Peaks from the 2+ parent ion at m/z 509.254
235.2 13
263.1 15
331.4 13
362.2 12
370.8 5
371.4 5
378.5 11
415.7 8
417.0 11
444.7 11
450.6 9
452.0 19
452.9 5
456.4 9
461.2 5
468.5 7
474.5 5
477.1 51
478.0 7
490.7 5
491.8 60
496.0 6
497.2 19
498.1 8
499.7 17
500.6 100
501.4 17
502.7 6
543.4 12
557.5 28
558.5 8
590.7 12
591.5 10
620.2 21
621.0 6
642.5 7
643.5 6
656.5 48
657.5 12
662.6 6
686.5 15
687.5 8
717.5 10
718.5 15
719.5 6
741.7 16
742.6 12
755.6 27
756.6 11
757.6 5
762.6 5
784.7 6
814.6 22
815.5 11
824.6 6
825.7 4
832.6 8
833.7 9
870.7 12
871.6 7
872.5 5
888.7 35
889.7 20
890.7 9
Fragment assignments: {"y4": 456.4, "y5 +T": 557.5, "y6 +V": 656.5, "y7 +V": 755.6, "y7++": 378.5, "y8++ +F": 452.0, "b2 +DF": 263.1, "b3 +V": 362.2, "b7": 814.6, "a2": 235.2, "precursor-H2O++": 500.6, "y5 M+1": 558.5, "y6 M+1": 657.5, "y7 M+1": 756.6, "b7 M+1": 815.5}
Shortlist:
1) DFVVTHDGK, probability 99%
Formula: C45H68N12O15
Calculated mass: 1016.4927 Da
Measured neutral mass: 1016.493 Da
Residues the ladder does not order: H6-D7, G8-K9

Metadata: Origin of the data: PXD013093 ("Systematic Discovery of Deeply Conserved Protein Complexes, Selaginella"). In terms of species, the sample is from Selaginella moellendorffii. Native extract in Tris/NaCl/NP40 buffer; SEC or triple-column ion exchange (PolyWax, PolyWax, PolyCAT) HPLC fractionation; SP3 or ultrafiltration buffer exchange, reduction/alkylation, trypsin digest, C18 desalting; 75 min data-dependent LC-MS/MS on Orbitrap Fusion/Lumos. Recorded for this sample: run type: fraction series; material: green tissue; extract: native protein extract, size exclusion chromatography; fraction: SEC fraction 04. The proteins were cleaved with trypsin. The experiment used Orbitrap Fusion Lumos as its mass spectrometer. Fragment masses are of low resolution, good to about 0.5 m/z.